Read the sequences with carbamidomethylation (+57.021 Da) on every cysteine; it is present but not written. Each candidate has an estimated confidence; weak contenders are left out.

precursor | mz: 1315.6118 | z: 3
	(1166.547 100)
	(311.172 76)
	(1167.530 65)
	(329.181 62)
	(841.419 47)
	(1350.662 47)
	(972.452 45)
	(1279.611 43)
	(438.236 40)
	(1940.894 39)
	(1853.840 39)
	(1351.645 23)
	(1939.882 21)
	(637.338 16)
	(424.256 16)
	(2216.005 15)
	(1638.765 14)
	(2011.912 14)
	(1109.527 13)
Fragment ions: 438.236 [y4], 637.338 [y6], 841.419 [y8], 972.452 [y9], 1109.527 [y10], 1166.547 [y11], 1279.611 [y12], 1350.662 [y13], 1939.882 [y19], 329.181 [b3], 311.172 [b3-H2O], 424.256 [b4-H2O], 1940.894 [y19 iso1]
Peptide candidates:
1. IQSITDYSSAIDYDGTGFASGGTTWAIGHMGFAQGFSK: fairly confident
Molecular formula: C176H254N44O58S
Calculated mass: 3943.7999 Da
Error: +3.5 ppm
Share of listed intensity explained: 77%
Protein match: Carbohydrate-binding domain-containing protein (IGS65_007965, A0AAX1K1I4)
Location: 468-505
Measured neutral mass: 3943.814 Da
Order taken from the database: I1-S3, I4-A19, S20-W25, G31-F32, A33-Q34, G35-K38

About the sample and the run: Material from Streptococcus mutans serotype C was analysed. Sample conditions: material: cytoplasmic membrane; medium: Terleckyj defined medium; genotype: srtA deletion. Protease: trypsin. The mass spectrometer was Q Exactive HF.